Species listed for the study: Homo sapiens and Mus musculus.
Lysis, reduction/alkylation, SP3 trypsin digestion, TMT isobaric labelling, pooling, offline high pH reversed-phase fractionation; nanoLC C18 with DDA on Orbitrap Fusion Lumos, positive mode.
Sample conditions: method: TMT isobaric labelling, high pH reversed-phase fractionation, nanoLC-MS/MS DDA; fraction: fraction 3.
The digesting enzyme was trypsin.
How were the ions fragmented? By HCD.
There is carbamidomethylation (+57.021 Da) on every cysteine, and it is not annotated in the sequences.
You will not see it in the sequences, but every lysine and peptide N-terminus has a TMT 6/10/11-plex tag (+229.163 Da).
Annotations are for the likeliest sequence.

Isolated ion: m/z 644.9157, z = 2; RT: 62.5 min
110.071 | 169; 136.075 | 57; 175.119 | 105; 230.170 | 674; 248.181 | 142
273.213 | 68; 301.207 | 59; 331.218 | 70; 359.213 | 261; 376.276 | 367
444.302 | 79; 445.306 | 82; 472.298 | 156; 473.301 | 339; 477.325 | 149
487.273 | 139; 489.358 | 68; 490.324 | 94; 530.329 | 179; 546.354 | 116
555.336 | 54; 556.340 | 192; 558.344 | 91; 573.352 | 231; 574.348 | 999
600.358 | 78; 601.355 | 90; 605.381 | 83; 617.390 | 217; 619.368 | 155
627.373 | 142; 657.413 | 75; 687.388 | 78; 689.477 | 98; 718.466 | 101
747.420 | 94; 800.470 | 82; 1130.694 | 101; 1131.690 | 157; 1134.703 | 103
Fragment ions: y1 +K at 376.28 | y2 +L at 489.36 | b1 +E at 359.21 | b2 +L at 472.30 | b4 +TN at 687.39 | b5 +I at 800.47 | b3-H2O at 555.34 | a1 at 331.22 | a2 at 444.30 | tag ion at 230.17
Sequences that fit:
1. ELTNILK	0.75
2. AGEISLLK	0.10
The evidence is split between these peptides.